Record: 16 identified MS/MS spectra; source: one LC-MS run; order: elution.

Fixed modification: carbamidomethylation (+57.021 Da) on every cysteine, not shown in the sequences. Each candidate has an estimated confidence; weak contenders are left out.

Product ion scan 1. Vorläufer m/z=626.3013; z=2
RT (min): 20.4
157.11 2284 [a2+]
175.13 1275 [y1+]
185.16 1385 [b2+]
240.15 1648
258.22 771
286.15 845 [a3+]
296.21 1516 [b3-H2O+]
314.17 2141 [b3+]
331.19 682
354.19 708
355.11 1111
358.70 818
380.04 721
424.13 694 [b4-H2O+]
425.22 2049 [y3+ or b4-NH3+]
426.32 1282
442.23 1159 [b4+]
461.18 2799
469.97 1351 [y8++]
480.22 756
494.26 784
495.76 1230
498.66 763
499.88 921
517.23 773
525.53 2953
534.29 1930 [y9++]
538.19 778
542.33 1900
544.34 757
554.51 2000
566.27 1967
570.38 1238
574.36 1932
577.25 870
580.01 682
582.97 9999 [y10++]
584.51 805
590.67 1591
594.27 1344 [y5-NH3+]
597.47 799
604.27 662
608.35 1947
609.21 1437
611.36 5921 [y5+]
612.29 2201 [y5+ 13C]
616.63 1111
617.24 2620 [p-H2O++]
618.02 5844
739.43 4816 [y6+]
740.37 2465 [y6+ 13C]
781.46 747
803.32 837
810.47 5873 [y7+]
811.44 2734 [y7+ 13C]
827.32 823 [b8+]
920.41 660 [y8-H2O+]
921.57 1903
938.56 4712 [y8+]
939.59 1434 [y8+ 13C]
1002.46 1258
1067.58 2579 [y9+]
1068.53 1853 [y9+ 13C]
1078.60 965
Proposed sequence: SPEQAKGESYR
How sure: 99%
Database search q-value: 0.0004 | Measured neutral mass: 1250.588 Da

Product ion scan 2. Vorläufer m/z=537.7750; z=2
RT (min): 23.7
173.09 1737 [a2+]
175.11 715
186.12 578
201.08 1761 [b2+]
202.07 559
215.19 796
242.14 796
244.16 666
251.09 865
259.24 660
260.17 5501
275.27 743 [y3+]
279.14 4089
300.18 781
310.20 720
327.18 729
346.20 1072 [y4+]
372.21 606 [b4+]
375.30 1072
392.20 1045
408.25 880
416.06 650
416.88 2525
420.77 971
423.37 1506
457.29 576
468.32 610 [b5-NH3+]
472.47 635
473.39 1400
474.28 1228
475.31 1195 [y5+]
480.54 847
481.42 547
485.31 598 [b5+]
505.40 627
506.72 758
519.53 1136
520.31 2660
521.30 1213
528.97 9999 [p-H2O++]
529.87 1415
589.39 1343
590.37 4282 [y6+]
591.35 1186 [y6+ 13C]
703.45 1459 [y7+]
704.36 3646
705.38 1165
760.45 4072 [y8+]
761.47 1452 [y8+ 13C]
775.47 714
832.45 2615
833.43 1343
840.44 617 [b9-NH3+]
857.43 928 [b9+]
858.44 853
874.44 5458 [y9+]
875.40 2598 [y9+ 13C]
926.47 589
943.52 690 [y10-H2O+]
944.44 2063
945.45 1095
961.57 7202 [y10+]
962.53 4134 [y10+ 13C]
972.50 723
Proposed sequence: ISNGIDEAGAK
How sure: 99%
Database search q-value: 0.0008 | Measured neutral mass: 1073.535 Da

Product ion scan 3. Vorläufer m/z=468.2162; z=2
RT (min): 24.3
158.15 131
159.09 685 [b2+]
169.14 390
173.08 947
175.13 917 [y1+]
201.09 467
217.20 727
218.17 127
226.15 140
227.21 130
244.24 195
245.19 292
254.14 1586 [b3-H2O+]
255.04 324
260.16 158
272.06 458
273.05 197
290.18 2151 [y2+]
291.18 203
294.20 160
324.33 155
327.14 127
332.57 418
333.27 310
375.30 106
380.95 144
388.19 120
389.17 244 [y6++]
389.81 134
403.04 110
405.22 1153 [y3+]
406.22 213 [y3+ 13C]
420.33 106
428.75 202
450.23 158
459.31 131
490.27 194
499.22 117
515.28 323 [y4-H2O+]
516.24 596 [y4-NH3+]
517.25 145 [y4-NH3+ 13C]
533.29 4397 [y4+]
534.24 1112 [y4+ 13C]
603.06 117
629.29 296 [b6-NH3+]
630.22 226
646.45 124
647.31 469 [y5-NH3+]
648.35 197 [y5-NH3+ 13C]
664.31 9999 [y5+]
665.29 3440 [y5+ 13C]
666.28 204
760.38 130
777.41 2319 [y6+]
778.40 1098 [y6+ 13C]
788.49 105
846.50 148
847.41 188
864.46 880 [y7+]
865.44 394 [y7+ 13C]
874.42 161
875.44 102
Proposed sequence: ASIMQDDR
How sure: 99%
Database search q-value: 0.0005 | Measured neutral mass: 934.418 Da

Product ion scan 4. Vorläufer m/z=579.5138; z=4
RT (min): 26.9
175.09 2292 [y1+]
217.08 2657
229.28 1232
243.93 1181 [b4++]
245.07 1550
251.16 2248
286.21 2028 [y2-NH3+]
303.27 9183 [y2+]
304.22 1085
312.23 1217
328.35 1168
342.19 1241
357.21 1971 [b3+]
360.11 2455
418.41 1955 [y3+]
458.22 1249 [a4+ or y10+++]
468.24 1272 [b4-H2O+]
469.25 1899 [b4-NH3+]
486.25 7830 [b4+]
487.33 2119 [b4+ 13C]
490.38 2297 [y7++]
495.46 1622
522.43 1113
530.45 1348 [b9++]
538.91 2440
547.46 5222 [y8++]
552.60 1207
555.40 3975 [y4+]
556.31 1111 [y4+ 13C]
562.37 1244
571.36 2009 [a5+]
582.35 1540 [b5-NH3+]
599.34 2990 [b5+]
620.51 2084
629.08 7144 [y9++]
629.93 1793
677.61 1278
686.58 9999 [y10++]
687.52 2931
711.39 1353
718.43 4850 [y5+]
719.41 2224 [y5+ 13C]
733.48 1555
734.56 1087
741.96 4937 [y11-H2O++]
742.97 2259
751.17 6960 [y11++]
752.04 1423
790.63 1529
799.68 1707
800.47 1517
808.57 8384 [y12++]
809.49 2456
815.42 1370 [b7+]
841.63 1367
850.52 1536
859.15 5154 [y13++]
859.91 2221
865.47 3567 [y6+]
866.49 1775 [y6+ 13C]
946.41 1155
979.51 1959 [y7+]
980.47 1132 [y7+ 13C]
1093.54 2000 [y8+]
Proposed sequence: NKNELTDEDYNNFYHDKR
How sure: 99%
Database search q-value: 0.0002 | Measured neutral mass: 2314.026 Da

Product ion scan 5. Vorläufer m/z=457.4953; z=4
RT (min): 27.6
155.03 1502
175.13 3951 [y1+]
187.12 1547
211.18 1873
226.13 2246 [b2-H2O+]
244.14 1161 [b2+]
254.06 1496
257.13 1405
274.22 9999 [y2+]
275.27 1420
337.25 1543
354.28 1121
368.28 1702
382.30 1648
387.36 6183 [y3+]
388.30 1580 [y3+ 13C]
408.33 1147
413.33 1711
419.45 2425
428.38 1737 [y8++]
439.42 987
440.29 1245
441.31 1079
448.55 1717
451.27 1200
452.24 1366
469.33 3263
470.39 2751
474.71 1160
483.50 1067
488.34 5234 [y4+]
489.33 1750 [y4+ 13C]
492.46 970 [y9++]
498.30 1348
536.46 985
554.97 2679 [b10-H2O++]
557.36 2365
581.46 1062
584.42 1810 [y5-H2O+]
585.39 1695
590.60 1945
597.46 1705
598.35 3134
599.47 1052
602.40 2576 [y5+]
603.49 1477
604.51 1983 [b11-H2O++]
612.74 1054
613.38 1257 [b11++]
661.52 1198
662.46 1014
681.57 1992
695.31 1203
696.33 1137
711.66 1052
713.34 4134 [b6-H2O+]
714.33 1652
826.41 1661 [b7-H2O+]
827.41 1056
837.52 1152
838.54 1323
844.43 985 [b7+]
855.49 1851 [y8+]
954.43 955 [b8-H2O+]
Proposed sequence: ENKDEDLKPGVNTLVR
How sure: 99%
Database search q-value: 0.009 | Measured neutral mass: 1825.952 Da

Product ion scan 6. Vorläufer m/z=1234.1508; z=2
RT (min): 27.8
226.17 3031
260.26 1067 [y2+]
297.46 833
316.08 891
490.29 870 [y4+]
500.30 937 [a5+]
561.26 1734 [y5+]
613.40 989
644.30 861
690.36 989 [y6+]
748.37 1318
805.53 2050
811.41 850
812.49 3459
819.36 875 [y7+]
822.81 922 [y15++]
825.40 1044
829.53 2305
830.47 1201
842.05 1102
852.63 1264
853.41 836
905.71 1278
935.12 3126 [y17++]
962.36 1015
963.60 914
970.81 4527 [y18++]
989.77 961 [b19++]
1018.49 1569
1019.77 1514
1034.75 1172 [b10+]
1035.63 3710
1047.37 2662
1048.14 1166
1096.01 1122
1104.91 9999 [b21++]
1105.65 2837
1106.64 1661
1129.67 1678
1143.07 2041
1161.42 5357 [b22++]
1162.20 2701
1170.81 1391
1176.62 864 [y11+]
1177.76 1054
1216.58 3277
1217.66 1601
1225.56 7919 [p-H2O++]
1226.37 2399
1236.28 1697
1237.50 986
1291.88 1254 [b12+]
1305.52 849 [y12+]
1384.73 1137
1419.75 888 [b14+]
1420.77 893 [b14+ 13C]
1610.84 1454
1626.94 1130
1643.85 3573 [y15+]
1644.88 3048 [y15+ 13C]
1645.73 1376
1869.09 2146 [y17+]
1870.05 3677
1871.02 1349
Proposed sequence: ALVDEAPKPLKEGATKEEADDIK
How sure: 99%
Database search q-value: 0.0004 | Measured neutral mass: 2466.287 Da

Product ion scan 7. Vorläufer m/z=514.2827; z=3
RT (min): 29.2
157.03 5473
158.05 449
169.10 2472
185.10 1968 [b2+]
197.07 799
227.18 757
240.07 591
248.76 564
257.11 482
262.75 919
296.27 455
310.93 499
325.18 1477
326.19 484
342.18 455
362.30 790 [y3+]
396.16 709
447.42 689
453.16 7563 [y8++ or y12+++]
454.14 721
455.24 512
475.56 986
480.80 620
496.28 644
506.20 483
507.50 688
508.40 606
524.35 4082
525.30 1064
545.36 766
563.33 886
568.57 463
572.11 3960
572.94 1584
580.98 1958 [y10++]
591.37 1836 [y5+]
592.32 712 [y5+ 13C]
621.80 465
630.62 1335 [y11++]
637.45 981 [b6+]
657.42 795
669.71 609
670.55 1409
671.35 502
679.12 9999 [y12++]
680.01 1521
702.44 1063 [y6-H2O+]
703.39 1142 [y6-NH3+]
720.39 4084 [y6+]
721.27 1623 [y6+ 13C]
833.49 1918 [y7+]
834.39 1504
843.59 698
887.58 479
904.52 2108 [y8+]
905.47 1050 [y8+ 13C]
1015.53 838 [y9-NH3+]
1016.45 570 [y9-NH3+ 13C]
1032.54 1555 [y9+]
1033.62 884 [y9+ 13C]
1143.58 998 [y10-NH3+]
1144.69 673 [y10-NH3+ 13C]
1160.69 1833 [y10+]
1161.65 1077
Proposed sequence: ALPVQQAIENDSKK
How sure: 99%
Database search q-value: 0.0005 | Measured neutral mass: 1539.826 Da

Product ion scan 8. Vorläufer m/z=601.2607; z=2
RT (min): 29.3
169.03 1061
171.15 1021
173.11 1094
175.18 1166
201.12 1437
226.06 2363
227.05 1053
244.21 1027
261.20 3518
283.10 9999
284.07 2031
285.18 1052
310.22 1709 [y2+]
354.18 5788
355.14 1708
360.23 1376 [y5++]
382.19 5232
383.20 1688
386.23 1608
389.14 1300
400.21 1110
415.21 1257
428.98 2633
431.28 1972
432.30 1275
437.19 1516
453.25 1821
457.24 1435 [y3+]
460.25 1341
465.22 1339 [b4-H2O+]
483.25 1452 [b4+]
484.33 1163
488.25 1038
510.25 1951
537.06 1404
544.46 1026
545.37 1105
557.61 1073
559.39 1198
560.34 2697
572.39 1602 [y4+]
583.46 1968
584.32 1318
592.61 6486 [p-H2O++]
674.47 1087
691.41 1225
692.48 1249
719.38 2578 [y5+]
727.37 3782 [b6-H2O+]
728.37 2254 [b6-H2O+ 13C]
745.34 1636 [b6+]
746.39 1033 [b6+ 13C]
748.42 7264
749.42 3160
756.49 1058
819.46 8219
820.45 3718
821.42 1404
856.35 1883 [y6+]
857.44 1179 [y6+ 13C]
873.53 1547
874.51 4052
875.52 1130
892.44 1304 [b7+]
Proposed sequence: ESEHFDFYK
How sure: 99%
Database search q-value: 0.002 | Measured neutral mass: 1200.507 Da

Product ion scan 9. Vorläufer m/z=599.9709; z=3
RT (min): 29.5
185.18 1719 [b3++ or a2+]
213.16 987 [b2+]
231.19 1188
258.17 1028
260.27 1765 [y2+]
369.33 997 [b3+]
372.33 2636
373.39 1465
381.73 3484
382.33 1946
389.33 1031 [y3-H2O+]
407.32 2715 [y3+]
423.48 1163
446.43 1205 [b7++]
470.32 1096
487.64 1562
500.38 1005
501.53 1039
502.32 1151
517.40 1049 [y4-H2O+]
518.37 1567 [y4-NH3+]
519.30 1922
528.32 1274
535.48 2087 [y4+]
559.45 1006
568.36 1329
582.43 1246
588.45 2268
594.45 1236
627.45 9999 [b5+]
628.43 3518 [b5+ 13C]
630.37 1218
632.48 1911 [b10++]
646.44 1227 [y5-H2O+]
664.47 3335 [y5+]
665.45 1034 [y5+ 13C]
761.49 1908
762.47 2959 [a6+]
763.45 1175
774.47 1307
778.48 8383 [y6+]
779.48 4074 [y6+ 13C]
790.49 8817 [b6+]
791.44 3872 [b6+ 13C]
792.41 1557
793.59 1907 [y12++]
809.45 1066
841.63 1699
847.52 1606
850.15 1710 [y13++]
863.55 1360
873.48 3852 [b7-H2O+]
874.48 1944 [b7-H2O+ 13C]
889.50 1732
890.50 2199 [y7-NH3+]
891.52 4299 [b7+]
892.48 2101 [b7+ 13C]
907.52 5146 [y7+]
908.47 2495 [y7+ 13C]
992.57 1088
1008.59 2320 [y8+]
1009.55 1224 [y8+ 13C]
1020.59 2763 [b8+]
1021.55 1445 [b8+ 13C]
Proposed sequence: VLREEYTENEQFIK
How sure: 99%
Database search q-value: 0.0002 | Measured neutral mass: 1796.891 Da

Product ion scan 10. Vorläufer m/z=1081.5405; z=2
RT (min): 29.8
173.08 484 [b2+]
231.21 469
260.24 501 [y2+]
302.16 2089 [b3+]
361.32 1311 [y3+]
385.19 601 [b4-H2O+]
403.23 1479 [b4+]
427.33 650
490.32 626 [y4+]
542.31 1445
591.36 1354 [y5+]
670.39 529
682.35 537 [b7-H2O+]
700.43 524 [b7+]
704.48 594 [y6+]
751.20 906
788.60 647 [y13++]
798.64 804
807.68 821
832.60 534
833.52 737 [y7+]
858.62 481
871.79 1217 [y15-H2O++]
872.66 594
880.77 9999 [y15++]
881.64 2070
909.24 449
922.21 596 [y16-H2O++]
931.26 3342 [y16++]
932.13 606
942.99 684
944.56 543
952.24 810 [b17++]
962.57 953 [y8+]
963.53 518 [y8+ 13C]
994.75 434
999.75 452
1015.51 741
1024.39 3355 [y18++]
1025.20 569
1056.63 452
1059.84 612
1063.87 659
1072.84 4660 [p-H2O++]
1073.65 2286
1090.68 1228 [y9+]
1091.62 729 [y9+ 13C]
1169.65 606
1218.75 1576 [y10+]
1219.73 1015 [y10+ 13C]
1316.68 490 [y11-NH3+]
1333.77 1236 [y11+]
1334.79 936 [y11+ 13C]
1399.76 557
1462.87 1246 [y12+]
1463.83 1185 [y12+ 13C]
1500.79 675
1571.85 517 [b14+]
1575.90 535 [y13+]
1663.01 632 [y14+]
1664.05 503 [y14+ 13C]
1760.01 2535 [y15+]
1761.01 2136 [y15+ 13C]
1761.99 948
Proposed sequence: DGETPSLEDKKEEITETLK
How sure: 99%
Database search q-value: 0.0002 | Measured neutral mass: 2161.066 Da

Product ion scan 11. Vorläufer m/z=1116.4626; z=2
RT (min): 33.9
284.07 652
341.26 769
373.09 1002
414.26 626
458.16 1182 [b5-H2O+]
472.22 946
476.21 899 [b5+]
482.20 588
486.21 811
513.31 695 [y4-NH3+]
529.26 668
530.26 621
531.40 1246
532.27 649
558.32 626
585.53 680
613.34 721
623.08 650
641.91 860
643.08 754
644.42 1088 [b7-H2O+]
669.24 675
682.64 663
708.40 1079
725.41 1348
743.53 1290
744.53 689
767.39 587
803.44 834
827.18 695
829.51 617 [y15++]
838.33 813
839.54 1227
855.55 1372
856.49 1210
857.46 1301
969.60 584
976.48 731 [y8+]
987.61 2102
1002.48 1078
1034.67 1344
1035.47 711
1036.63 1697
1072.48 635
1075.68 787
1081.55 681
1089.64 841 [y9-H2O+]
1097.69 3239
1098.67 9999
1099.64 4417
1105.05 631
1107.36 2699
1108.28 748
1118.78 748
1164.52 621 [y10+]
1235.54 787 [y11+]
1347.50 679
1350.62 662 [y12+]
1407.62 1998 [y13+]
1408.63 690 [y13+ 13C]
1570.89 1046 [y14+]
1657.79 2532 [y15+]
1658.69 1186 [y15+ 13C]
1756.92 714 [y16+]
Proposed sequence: AGSEMVSYGDAGMSVMEMSHR
How sure: 99%
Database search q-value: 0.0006 | Measured neutral mass: 2230.911 Da

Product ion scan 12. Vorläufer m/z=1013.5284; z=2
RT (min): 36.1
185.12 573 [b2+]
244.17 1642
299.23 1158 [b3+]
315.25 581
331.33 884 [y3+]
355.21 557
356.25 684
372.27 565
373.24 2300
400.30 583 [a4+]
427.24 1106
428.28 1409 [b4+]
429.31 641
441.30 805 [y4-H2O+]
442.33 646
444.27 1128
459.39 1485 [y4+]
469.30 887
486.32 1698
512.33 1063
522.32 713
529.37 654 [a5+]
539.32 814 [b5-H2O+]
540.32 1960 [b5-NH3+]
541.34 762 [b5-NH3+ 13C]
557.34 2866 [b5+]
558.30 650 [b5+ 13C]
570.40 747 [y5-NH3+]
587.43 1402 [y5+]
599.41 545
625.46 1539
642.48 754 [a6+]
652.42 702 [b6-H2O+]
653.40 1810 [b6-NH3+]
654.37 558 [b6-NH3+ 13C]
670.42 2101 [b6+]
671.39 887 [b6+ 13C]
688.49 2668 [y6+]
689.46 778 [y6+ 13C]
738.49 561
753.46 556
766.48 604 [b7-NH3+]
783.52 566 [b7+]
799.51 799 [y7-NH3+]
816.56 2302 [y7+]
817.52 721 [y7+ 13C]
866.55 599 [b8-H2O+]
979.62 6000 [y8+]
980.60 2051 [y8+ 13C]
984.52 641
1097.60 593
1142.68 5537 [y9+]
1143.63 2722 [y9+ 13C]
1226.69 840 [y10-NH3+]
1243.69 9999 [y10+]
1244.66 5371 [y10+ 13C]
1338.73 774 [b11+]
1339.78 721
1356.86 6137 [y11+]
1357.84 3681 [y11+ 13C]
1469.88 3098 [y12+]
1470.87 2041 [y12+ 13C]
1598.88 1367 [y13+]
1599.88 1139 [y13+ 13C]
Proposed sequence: LANEELLTYYQTQQALK
How sure: 99%
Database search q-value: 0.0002 | Measured neutral mass: 2025.042 Da

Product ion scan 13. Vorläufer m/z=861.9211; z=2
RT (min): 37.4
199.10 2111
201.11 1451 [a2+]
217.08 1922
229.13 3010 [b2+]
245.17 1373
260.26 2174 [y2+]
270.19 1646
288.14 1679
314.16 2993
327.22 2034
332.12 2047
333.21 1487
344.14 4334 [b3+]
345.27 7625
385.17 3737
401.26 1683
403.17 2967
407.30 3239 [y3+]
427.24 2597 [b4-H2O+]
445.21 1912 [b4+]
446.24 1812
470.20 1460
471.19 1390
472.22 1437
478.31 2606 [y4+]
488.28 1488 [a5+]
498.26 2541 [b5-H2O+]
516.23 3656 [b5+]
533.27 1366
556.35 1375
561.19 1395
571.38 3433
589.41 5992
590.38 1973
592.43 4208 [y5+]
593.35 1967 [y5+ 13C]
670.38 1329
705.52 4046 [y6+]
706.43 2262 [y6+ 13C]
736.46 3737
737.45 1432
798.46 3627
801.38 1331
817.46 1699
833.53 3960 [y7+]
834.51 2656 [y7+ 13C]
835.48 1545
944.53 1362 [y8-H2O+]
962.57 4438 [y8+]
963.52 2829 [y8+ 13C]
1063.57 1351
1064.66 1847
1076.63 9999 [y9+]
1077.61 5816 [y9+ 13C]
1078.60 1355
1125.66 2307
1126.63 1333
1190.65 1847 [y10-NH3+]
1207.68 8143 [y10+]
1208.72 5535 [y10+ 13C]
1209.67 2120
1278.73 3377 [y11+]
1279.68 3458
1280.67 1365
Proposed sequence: LDDTAMNEQLNAFIK
How sure: 99%
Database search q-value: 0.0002 | Measured neutral mass: 1721.828 Da

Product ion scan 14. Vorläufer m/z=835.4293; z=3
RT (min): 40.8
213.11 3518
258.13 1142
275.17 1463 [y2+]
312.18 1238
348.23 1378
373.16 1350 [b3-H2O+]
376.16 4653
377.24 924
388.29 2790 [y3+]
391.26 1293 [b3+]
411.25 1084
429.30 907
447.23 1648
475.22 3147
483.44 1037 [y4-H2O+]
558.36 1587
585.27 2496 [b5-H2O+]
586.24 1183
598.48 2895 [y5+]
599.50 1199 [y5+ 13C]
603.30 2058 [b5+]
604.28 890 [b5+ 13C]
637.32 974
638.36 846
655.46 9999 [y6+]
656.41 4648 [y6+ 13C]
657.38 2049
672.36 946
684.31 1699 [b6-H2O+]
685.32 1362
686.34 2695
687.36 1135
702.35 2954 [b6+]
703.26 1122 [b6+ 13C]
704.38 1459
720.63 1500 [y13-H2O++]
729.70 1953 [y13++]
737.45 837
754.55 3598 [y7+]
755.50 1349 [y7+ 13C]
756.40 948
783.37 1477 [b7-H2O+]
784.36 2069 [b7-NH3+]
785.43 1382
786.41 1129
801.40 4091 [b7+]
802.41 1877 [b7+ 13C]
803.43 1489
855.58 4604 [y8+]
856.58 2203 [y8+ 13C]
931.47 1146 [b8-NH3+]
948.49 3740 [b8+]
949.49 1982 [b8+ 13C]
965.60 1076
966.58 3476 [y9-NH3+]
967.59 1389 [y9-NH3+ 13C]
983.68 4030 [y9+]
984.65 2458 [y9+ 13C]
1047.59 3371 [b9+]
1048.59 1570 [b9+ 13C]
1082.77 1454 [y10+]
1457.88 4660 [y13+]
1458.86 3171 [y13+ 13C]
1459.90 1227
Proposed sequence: EM[Oxidation]NPDVVFVPDYVQTVGPILQK
How sure: 99%
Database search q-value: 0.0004 | Measured neutral mass: 2503.266 Da

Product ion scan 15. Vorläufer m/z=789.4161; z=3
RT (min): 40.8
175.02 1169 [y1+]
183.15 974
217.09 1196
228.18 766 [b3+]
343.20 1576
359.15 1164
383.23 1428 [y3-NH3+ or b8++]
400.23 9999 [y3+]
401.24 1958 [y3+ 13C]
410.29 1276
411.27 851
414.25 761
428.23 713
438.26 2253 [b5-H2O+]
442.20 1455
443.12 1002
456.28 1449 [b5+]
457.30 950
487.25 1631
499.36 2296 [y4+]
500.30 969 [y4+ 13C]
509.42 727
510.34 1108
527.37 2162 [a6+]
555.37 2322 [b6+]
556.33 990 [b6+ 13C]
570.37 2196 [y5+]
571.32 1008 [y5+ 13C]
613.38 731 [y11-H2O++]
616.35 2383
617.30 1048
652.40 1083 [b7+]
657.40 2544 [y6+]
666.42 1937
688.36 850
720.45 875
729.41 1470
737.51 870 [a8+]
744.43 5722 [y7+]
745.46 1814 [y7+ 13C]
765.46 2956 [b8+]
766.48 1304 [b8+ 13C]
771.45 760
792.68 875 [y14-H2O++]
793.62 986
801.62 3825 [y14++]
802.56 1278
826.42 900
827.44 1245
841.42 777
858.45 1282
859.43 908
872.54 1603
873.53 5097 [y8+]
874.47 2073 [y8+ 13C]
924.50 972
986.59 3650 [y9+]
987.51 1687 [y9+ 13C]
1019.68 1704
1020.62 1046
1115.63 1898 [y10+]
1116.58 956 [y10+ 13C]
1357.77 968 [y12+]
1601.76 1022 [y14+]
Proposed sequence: LGGLDVPIPFNQELESSAVPQR
How sure: 99%
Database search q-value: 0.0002 | Measured neutral mass: 2365.226 Da

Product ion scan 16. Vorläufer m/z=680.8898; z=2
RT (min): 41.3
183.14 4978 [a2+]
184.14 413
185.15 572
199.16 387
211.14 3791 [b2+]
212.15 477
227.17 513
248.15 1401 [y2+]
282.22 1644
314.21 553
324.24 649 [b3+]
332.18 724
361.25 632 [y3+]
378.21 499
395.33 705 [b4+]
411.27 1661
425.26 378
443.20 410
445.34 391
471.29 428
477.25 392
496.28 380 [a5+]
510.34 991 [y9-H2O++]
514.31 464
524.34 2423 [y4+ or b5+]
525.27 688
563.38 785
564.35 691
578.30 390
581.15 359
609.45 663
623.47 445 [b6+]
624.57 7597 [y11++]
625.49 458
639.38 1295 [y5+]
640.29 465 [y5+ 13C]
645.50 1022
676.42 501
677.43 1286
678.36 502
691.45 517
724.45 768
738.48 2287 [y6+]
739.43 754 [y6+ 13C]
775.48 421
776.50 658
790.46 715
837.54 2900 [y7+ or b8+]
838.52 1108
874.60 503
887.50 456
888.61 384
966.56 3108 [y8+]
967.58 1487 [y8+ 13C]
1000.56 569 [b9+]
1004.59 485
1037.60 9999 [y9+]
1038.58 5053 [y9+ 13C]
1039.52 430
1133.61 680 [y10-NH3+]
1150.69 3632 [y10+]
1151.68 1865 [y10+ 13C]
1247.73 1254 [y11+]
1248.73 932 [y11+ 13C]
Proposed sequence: IPIAEVVDYITK
How sure: 99%
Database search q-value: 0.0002 | Measured neutral mass: 1359.765 Da

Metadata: Peptides were generated by digestion with trypsin. Instrument: Orbitrap Fusion Lumos, HCD. Fragment m/z values are accurate only to about 0.5.